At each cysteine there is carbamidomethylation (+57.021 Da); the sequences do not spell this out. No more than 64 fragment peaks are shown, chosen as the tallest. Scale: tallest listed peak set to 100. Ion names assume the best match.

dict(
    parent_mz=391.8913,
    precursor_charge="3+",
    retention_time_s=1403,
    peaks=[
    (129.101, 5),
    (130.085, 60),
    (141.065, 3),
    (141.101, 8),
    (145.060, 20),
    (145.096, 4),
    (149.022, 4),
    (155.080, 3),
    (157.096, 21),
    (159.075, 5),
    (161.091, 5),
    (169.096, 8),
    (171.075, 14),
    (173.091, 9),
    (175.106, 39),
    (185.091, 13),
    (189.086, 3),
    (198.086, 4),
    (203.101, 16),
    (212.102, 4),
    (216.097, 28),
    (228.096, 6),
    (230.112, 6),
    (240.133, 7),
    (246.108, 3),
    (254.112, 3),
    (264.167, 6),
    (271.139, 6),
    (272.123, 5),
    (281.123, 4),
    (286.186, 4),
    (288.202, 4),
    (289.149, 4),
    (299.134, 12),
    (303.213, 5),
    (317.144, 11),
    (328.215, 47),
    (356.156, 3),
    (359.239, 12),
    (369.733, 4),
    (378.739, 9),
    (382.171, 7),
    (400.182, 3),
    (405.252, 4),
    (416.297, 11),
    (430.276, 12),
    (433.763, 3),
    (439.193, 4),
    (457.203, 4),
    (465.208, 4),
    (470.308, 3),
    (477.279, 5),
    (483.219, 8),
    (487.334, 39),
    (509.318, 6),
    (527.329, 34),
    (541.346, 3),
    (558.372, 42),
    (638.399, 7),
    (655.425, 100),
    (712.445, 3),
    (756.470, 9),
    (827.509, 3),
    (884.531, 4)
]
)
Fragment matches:
y2+ +RK: 303.213
y3+ +I: 416.297
y4+ +A: 487.334
y5+ +A: 558.372
y6+ +P: 655.425
y6++: 328.215
y7+ +T: 756.470
y7++: 378.739
y8+ +A: 827.509
y9+ +G: 884.531
b2+ +TT: 203.101
y1-H2O+: 129.101
y1-NH3+: 130.085
y2-NH3+: 286.186
y4-NH3+: 470.308
y5-NH3+: 541.346
y6-NH3+: 638.399
y7-H2O++: 369.733
y8-H2O++: 405.252
y9-H2O++: 433.763
y10-H2O++: 477.279
b2-H2O+: 185.091
b3-H2O+: 272.123
b5-H2O+: 400.182
a2+: 175.106
internal PA-CO: 141.101
internal SG: 145.060
internal AT-CO: 145.096
internal AT-H2O: 155.080
internal TS-CO: 161.091
internal PA: 169.096
internal TS-H2O: 171.075
internal AT: 173.091
internal TS: 189.086
internal SGA-H2O: 198.086
internal GAT-H2O: 212.102
internal SGA: 216.097
internal TSG-H2O: 228.096
internal GAT: 230.112
internal PAA: 240.133
internal TSG: 246.108
internal TSGA: 317.144
internal PAAIR: 509.318
Peptide candidates:
1. TTSGATPAAIRK, probability 0.99
Protein match: Macrophage-capping protein (Capg, Q99LB4)
Order taken from the database: R11-K12

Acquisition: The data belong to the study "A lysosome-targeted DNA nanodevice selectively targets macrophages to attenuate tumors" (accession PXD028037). The specimen is from Mus musculus. The digesting enzyme was trypsin. The measurements used Orbitrap Fusion Lumos as the mass spectrometer and HCD for fragmentation.